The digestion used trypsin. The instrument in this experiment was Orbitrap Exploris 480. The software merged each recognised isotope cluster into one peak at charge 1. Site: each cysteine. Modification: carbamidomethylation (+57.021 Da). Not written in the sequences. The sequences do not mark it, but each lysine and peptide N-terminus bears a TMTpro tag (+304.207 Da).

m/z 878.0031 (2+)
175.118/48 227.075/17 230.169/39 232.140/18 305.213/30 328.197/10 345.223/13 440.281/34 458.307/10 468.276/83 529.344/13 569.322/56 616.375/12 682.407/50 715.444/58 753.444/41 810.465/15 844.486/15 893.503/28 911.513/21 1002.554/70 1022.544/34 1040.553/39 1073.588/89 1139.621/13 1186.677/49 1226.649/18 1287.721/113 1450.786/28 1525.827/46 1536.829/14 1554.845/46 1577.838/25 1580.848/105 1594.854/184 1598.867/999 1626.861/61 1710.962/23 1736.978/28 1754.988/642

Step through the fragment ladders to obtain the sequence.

Taking the precursor at m/z 878.0031 with its charge of 2+, we get a neutral mass of 1753.992 Da.

Stepping through the y ions from the C-terminus, beginning from water plus a proton (19.018):
y1 175.118: +156.100 = R
y2 232.140: +57.022 = G
y3 345.223: +113.083 = L/I
y4 458.307: +113.084 = L/I
y5 529.344: +71.037 = A
y6 616.375: +87.031 = S
y7 715.444: +99.069 = V
y8 844.486: +129.042 = E
y10 1002.554: +158.068 = maybe A + S, or G + T; order not shown
y11 1073.588: +71.034 = A
y12 1186.677: +113.089 = L/I
y13 1287.721: +101.044 = T
How far from the last y ion to MH+? 467.28 = Y with the terminal +304.21

b ions: N-terminus first, starting mass one proton (1.007):
b1 468.276: +467.269 = Y with the terminal +304.21
b2 569.322: +101.046 = T
b3 682.407: +113.085 = L/I
b4 753.444: +71.037 = A
b5 810.465: +57.021 = G
b6 911.513: +101.048 = T
b7 1040.553: +129.040 = E
b8 1139.621: +99.068 = V
b9 1226.649: +87.028 = S

The assignment is YTLAGTEVSALLGR, and calculation gives its mass as 1753.990 Da. The steps do not tell L from I, so the letters chosen there are not shown by the ladders.

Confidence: 99%
Interpreted peaks: 175.118 is y1 | 232.140 is y2 | 345.223 is y3 | 458.307 is y4 | 529.344 is y5 | 616.375 is y6 | 715.444 is y7 | 844.486 is y8 | 1002.554 is y10 | 1073.588 is y11 | 1186.677 is y12 | 1287.721 is y13 | 468.276 is b1 | 569.322 is b2 | 682.407 is b3 | 753.444 is b4 | 810.465 is b5 | 911.513 is b6 | 1040.553 is b7 | 1139.621 is b8 | 1226.649 is b9 | 328.197 is y3-NH3 | 893.503 is b6-H2O | 1022.544 is b7-H2O | 440.281 is a1 | 1754.988 is parent | 305.213 is whole tag